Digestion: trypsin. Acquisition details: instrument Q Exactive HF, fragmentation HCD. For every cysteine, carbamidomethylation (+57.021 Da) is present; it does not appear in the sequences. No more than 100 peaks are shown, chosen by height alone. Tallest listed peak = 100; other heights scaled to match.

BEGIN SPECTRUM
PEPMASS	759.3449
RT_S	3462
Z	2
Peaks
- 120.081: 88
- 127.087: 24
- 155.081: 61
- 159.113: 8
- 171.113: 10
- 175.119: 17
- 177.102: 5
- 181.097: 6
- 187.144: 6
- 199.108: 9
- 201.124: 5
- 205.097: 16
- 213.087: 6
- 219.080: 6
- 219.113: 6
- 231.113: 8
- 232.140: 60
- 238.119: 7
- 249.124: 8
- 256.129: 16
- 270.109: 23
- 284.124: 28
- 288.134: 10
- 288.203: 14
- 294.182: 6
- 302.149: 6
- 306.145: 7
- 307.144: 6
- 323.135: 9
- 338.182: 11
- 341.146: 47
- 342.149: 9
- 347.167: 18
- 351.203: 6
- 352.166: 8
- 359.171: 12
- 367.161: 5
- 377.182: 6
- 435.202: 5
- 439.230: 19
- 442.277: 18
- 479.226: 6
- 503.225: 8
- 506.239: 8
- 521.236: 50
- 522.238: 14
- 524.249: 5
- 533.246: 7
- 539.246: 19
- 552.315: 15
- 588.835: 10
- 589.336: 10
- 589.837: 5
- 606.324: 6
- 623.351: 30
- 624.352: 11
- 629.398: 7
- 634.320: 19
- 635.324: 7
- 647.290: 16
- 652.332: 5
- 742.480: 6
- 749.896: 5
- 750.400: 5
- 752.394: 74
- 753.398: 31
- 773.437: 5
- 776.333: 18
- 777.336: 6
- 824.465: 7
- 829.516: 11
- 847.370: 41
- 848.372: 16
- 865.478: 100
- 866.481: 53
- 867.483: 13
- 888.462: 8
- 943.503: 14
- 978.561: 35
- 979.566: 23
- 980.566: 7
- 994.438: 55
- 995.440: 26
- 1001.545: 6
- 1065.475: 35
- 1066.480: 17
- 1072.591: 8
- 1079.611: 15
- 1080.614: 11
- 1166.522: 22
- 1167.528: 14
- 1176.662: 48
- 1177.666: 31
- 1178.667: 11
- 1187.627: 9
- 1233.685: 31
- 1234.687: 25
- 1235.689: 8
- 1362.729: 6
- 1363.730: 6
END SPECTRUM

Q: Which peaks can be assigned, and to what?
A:
y(1)	175.12
y(2)	232.14
y(3)	347.17
y(4)	533.25
y(5)	647.29
y(6)	776.33
y(7)	847.37
y(8)	994.44
y(9)	1065.48
y(10)	1166.52
b(2)	205.10
b(3)	352.17
b(5)	524.25
b(4)-H2O	435.20
b(5)-H2O	506.24
a(2)	177.10
int. GFT-H2O	288.13
int. GFT	306.15
int. GFTA	377.18
imm. F	120.08
y(6) isotope	777.34
y(7) isotope	848.37
y(8) isotope	995.44
y(9) isotope	1066.48
y(10) isotope	1167.53

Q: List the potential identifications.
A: FGFTAFAENWN[+0.9840]GR [very strong]

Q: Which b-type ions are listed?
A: b2, b3 and b5.

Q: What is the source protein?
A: High light-inducible protein HliC (hliC, P73563), residues 8 to 20.

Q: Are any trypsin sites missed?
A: No missed cleavages.